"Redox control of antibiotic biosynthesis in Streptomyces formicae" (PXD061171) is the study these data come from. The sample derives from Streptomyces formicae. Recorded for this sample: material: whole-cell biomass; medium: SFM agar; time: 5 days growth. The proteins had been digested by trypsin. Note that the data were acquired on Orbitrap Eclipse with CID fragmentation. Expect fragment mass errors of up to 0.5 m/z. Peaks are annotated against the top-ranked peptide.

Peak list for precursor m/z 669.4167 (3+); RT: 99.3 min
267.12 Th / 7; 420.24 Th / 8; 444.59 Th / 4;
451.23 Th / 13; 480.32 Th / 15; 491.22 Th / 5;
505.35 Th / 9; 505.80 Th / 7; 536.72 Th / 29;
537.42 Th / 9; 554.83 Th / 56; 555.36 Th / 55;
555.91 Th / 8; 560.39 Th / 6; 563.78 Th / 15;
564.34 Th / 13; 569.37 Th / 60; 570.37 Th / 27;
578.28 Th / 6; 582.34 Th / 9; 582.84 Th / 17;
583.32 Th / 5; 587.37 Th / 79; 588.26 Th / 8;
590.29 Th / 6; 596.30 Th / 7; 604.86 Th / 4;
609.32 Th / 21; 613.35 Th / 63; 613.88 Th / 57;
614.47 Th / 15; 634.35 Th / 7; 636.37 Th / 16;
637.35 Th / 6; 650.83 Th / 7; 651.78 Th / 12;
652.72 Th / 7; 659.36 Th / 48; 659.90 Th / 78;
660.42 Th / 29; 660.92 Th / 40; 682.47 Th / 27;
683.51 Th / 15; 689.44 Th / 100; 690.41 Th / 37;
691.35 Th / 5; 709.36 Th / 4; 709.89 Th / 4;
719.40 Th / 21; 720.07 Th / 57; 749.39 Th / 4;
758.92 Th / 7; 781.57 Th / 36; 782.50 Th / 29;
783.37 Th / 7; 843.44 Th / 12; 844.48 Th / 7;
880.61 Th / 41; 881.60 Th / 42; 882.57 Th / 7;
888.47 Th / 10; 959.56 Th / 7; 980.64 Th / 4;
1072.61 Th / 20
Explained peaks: 569.37: y5 | 682.47: y6 +L | 781.57: y7 +V | 880.61: y8 +V | 582.84: y11^2 +PSV | 659.90: y13^2 +PG | 560.39: b3 +(tmtpro)-ALA | 689.44: b4 +E | 843.44: b6 +PG | 563.78: b9^2 +PSV | 613.35: b10^2 +V | 719.40: b12^2 +VL | 505.35: b8-18^2 | 554.83: b9-18^2 | 570.37: y5 isotope | 683.51: y6 isotope | 690.41: b4 isotope | 844.48: b6 isotope
Interpretation: (tmtpro)-ALAEPGPSVVVLPALLR (0.90)
Mods: a TMTpro tag on the N-terminus
Calculated mass: 2005.2260 Da
Precursor error: +1.1 ppm
Matched intensity: 45%
Bonds covered: 7 of 16
Protein: Acetolactate synthase large subunit (KY5_2907c, A0A291Q8W4)
Residues the ladder does not order: A1-A3, P5-G6, P7-V9, P13-R17